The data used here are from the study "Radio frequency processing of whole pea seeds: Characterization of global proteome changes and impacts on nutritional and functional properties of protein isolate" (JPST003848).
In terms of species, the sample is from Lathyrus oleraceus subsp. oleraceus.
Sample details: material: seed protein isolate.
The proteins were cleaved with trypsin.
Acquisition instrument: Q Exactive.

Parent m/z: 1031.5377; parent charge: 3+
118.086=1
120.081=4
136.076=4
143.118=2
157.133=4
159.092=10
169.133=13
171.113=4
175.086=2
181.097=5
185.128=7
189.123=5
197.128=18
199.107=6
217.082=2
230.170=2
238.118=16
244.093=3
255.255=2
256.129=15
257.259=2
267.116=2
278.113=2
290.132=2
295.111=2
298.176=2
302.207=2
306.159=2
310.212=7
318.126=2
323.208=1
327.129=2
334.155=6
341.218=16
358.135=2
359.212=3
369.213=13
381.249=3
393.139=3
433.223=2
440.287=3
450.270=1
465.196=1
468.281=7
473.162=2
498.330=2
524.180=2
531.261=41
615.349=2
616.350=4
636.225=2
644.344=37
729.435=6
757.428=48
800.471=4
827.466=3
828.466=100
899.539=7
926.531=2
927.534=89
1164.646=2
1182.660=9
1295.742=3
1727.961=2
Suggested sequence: (tmt)-EGDIIAVPTGIVFWMYNDQDTPVIAV (confident)
Calculated monoisotopic mass: 3091.5779 Da
Error: +4.3 ppm
Intensity explained: 94%
Bonds covered: 13 of 25
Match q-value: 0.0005
Measured neutral mass: 3091.591 Da
Residues whose order the peaks leave open: G2-D3, P8-G10, V12-W14, M15-T21, P22-V23
Peak identities: 118.086 y1+; 120.081 imm(F); 136.076 imm(Y); 157.133 int(IA-CO); 159.092 imm(W); 169.133 int(VP-CO); 171.113 y2-H2O+; 181.097 int(PT-H2O); 185.128 int(IA); 189.123 y2+; 197.128 int(VP); 199.107 int(PT); 217.082 int(DT); 230.170 cleaved tag; 238.118 int(PTG-H2O); 244.093 int(DQ); 256.129 int(PTG); 267.116 int(MY-CO); 278.113 int(YN); 290.132 int(WM-CO); 295.111 int(MY); 298.176 int(VPT); 302.207 y3+; 306.159 int(FW-CO); 310.212 int(PVI); 318.126 int(WM); 334.155 int(FW); 358.135 int(NDQ); 359.212 b1+; 369.213 int(AVPT); 381.249 int(IAVP); 393.139 int(YND); 433.223 int(VFW); 465.196 int(FWM); 468.281 int(PTGIV); 473.162 int(NDQD); 498.330 y5+; 524.180 int(MYND); 531.261 b3+; 615.349 int(PTGIVF); 616.350 a4+; 644.344 b4+; 729.435 a5+; 757.428 b5+; 800.471 a6+; 828.466 b6+; 899.539 a7+; 927.534 b7+; 1164.646 b10-H2O+; 1182.660 b10+; 1295.742 b11+; 1727.961 b14+